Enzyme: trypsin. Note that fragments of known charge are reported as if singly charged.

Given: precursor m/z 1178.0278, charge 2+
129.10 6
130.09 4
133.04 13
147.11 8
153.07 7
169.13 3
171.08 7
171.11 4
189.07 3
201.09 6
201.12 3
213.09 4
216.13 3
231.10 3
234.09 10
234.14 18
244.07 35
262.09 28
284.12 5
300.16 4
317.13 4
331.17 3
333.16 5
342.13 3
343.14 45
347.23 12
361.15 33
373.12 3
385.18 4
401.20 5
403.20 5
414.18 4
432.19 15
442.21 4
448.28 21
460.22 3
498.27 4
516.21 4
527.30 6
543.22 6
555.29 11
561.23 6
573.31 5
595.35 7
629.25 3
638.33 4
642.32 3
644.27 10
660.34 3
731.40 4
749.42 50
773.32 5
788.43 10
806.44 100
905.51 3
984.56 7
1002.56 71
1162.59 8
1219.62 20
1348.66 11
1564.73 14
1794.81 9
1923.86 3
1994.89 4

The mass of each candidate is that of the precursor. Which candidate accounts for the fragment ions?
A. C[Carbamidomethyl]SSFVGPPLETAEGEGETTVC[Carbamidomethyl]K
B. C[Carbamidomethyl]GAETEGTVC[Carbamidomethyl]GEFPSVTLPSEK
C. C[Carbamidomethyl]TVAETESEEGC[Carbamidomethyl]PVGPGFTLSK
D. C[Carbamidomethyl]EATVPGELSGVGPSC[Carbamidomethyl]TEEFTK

Answer: C

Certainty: 99%
Ion assignments:
mz,ion
806.44,y(8)
1002.56,y(10)
749.42,y(7)
343.14,b(3)-H2O
244.07,b(2)-H2O
361.15,b(3)
262.09,b(2)
448.28,y(4)
1219.62,y(12)
234.14,y(2)
432.19,b(4)
1564.73,y(15)
133.04,a(1)
347.23,y(3)
555.29,internal-PVGPGF
1348.66,y(13)
788.43,y(8)-H2O
644.27,b(6)-H2O
234.09,a(2)
1794.81,y(17)
1162.59,y(11)
147.11,y(1)
595.35,y(5)
984.56,y(10)-H2O
201.09,internal-AE
543.22,b(5)-H2O
129.10,y(1)-H2O
561.23,b(5)
333.16,a(3)
773.32,b(7)-H2O
401.20,internal-TVAE
403.20,internal-PGFT
300.16,internal-VAE
213.09,internal-ET-H2O
171.11,internal-VA
130.09,y(1)-NH3
731.40,y(7)-H2O
1994.89,y(19)
414.18,b(4)-H2O
216.13,y(2)-H2O
231.10,internal-ET
201.12,internal-TV
905.51,y(9)
1923.86,y(18)